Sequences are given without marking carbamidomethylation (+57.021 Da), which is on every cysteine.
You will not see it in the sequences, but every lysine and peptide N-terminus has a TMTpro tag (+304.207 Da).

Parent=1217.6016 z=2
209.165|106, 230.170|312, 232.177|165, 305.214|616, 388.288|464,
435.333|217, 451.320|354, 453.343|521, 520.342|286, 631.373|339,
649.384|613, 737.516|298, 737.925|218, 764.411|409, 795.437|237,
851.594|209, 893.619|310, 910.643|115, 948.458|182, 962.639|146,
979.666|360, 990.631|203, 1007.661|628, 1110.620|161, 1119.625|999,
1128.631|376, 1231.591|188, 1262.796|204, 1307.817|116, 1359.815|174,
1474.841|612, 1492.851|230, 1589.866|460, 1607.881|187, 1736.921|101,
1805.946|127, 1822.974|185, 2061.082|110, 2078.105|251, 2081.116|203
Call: KRNPWS[Phospho]DDES[Phospho]K
Chance of being right: 99%
Formula: C81[13C]21H165N21[15N]6O36P2 | Precursor mass error: -1.1 ppm | Explained intensity: 48% | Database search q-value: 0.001 | Precursor neutral mass: 2433.189 Da | Residues the ladder does not order: P4-S10
Marked peaks: 305.214 (cleaved tag), 451.320 (y_1), 520.342 (y_2-H3PO4), 649.384 (y_3-H3PO4), 737.516 (b_1), 737.925 (b_7-H3PO4(2+)), 764.411 (y_4-H3PO4), 795.437 (b_8-H3PO4(2+)), 893.619 (b_2), 979.666 (a_3), 990.631 (b_3-NH3), 1007.661 (b_3), 1359.815 (b_6-H3PO4), 1474.841 (b_7-H3PO4), 1589.866 (b_8-H3PO4)

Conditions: The biological material was derived from Mus musculus. Cells were lysed, digested, desalted and labelled with TMT16, then pooled. The pool was separated by high-pH HPLC into 40 fractions concatenated to 20. Phosphopeptides were enriched with TiO2 and analysed on a Q Exactive HF. Experimental condition: run type: fraction series; material: leukemia cells from xenograft; health: CRLF2-rearranged Ph-like B-cell acute lymphoblastic leukemia; treatment: ruxolitinib in vivo; extract: TiO2 phosphopeptide enrichment; mixed channels: ruxolitinib 0, 3, 7, 28, 56 days in two xenograft models; fraction: 2. The digest was prepared with trypsin. Instrument: Q Exactive HF (fragmentation by HCD).